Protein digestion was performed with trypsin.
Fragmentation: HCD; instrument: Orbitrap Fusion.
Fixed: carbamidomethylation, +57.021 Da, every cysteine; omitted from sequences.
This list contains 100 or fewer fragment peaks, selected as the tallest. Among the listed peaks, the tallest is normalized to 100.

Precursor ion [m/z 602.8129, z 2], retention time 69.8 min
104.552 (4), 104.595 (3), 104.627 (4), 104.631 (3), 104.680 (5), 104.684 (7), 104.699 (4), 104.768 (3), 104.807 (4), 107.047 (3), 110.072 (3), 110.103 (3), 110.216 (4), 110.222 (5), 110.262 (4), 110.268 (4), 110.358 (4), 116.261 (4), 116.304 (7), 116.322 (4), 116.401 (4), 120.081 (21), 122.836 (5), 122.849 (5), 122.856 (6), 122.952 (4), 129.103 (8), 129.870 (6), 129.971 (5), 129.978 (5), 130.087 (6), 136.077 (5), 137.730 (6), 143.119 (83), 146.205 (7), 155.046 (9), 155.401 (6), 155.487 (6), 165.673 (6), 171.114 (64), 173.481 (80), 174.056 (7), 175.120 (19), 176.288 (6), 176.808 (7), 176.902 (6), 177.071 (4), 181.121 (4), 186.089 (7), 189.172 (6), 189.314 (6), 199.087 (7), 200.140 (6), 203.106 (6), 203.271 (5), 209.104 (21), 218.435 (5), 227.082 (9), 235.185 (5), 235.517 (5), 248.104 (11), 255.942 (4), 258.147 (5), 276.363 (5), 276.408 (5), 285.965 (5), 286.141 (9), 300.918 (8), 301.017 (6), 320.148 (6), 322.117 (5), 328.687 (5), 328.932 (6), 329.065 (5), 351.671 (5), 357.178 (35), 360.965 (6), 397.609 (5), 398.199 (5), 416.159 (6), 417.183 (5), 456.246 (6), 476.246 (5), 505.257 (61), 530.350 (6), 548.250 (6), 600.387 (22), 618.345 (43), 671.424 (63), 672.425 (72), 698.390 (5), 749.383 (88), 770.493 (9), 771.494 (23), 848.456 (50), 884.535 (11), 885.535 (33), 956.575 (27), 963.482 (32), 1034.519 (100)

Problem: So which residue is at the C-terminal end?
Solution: Arginine (R)

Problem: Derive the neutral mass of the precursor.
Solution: 1203.611 Da, which is the difference m/z − 1.00728 multiplied by 2.

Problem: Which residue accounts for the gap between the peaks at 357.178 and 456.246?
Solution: The gap is 99.068, which matches valine (V), residue mass 99.068.

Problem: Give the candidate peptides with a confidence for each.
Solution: AVADVMLGLCR
Conf.: very strong

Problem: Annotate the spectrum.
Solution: y9 at 1034.519, y6 at 749.383, a2 at 143.119, b2 at 171.114, y4 at 505.257, y7 at 848.456, y5 at 618.345, b4 at 357.178, y8 at 963.482, y1 at 175.120, internal VAD at 286.141, b5 at 456.246, internal ADVM at 417.183